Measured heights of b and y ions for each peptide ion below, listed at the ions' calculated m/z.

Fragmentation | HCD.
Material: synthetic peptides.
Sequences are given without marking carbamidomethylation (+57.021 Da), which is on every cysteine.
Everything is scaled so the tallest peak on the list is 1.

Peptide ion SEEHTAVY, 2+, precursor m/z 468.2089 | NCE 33
182.0812:1.00 y1
217.0819:0.06 b2
281.1496:0.07 y2
292.6192:0.03 b5++
328.1377:0.02 b6++
346.1245:0.01 b3
483.1834:0.20 b4
584.2311:0.28 b5
655.2682:0.60 b6
719.3359:0.01 y6
754.3366:0.23 b7

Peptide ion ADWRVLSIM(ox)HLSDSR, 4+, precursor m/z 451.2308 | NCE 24
175.1190:0.02 y1
187.0713:0.14 b2
262.1510:0.23 y2
265.1295:0.03 b4++
314.6637:0.03 b5++
354.5063:0.02 y9+++
371.2057:0.03 b6++
377.1779:0.01 y3
392.2010:0.01 y10+++
414.7218:0.01 b7++
431.1978:0.08 y7++
464.2100:0.10 y4
477.2575:0.04 y12+++
487.7398:0.05 y8++
529.2518:0.05 b4
531.2559:0.46 y9++
539.2839:1.00 y13+++
577.2940:0.06 y5
577.6263:0.66 y14+++
587.7979:0.07 y10++
628.3202:0.12 b5
714.3529:0.05 y6
741.4042:0.01 b6

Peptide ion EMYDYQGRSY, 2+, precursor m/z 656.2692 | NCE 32
182.0812:0.09 y1
261.0904:0.26 b2
269.1132:0.09 y2
387.1825:0.02 y6++
425.2143:0.06 y3
482.2358:0.77 y4
539.1806:0.02 b4
610.2944:0.68 y5
773.3577:1.00 y6
888.3846:0.93 y7
1043.4250:0.02 b8
1051.4480:0.77 y8
1182.4884:0.02 y9

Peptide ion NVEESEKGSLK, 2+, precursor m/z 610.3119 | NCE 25
147.1128:0.29 y1
214.1186:0.50 b2
260.1969:0.04 y2
343.1612:0.30 b3
404.2504:0.14 y4
472.2038:0.14 b4
503.7562:0.39 y9++
532.3453:0.16 y5
553.2904:0.27 y10++
688.2784:0.05 b6
748.4199:0.30 y7
877.4625:0.48 y8
960.4269:0.05 b9
1006.5051:1.00 y9
1073.5110:0.14 b10

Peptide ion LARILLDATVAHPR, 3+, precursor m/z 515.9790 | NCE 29
175.1190:0.11 y1
185.1284:0.07 b2
205.1190:0.07 y3++
240.6375:0.14 y4++
272.1717:0.29 y2
290.1717:0.18 y5++
340.6956:0.18 y6++
376.2141:0.14 y7++
398.2580:0.18 b7++
409.2306:0.39 y3
433.7766:0.07 b8++
480.2677:1.00 y4
484.3004:0.14 b9++
567.3977:0.18 b5
579.3362:0.46 y5
637.8826:0.04 b12++
680.3839:0.21 y6
680.4818:0.07 b6
751.4210:0.07 y7
795.5087:0.32 b7
967.5935:0.21 b9
1137.6990:0.07 b11

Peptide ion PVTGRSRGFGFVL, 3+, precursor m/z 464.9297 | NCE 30
132.1019:0.22 y1
197.1284:0.02 b2
231.1703:0.04 y2
508.2752:0.23 b10++
581.8094:1.00 b11++
598.8304:0.21 y11++
631.3436:0.31 b12++
648.3646:0.16 y12++

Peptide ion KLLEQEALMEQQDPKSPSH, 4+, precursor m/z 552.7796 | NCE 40
156.0768:1.00 y1
242.1863:0.03 b2
243.1088:0.17 y2
326.6743:0.30 y6++
340.1616:0.42 y3
355.2704:0.12 b3
427.1936:0.30 y4
448.2170:0.03 y8++
484.3130:0.11 b4
512.2463:0.04 y9++
555.2885:0.05 y5
576.7676:0.08 y10++
612.3715:0.12 b5
642.2879:0.08 y11++
652.3413:0.58 y6
698.8299:0.04 y12++
741.4141:0.27 b6
767.3682:0.08 y7
812.4512:0.21 b7
895.4268:0.04 y8
925.5353:0.08 b8
1023.4854:0.03 y9

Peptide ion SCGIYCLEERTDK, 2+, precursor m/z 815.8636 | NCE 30
147.1128:0.09 y1
248.0699:0.40 b2
262.1397:0.05 y2
305.0914:0.98 b3
363.1874:0.02 y3
418.1755:0.30 b4
519.2885:0.12 y4
581.2388:0.05 b5
607.2795:0.21 y9++
648.3311:0.19 y5
663.8215:0.07 y10++
692.3323:0.28 y11++
772.3476:0.12 y12++
777.3737:0.30 y6
890.4578:0.30 y7
1050.4884:0.56 y8
1213.5518:1.00 y9
1268.5398:0.02 b10
1326.6359:0.07 y10
1383.6573:0.40 y11
1484.6145:0.09 b12

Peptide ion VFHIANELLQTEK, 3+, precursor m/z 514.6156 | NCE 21
147.1128:0.02 y1
253.1345:0.02 y4++
276.1554:0.02 y2
309.6765:0.13 y5++
341.6872:0.04 b6++
366.2185:0.09 y6++
377.2031:0.10 y3
384.2030:0.04 b3
406.2085:0.27 b7++
462.7505:0.20 b8++
487.7613:0.02 y8++
497.2871:0.03 b4
505.2617:0.39 y4
519.2925:0.06 b9++
568.3242:0.04 b5
618.3457:1.00 y5
648.3513:0.03 y11++
682.3671:0.07 b6
721.8856:0.03 y12++
731.4298:0.22 y6
811.4097:0.56 b7
860.4724:0.03 y7
924.4938:0.18 b8
1037.5779:0.02 b9

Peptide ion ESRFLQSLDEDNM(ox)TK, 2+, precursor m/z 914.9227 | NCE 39
147.1128:0.53 y1
217.0819:0.13 b2
248.1605:0.46 y2
373.1830:0.32 b3
395.1959:0.13 y3
520.2514:0.11 b4
633.3355:0.24 b5
761.3940:0.35 b6
848.4261:0.22 b7
961.5101:0.17 b8
1076.5371:1.00 b9
1205.5797:0.23 b10
1320.6067:0.78 b11
1434.6495:0.26 b12

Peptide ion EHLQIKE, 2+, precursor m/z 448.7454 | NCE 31
148.0604:0.46 y1
267.1088:1.00 b2
276.1554:0.76 y2
380.1928:0.49 b3
389.2395:0.32 y3
508.2514:0.59 b4
630.3821:0.39 y5